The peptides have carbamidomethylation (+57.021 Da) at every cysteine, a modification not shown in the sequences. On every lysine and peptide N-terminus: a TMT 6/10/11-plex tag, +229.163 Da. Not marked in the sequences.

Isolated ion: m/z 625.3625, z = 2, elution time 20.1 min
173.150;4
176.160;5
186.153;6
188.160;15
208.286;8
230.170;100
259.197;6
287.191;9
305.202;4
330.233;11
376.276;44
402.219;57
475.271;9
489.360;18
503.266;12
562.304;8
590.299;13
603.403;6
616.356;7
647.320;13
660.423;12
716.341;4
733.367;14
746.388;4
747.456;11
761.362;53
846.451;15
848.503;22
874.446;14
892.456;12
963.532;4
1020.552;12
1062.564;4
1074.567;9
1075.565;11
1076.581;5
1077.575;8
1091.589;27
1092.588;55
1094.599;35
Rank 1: GDTSGNLK [0.99]
Elemental formula: C47[13C]8H94N12[15N]2O18
Precursor error: +2.0 ppm
Protein's organism: Homo sapiens
Order not fixed by the main ion series: none
Peak labels: [(376.276, "y1 +K"), (489.360, "y2 +L"), (603.403, "y3 +N"), (660.423, "y4 +G"), (747.456, "y5 +S"), (848.503, "y6 +T"), (963.532, "y7 +D"), (287.191, "b1 +G"), (402.219, "b2 +D"), (503.266, "b3 +T"), (590.299, "b4 +S"), (647.320, "b5 +G"), (761.362, "b6 +N"), (874.446, "b7 +L"), (259.197, "a1"), (475.271, "a3"), (562.304, "a4"), (733.367, "a6"), (846.451, "a7"), (616.356, "precursor-H2O²⁺"), (230.170, "whole tag")]

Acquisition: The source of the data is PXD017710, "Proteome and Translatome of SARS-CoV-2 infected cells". Biological source: Homo sapiens. Sample details: run type: fraction series; material: cells; fraction: 3. The protease used was trypsin. Instrument used: Q Exactive HF. Fragmentation used: HCD.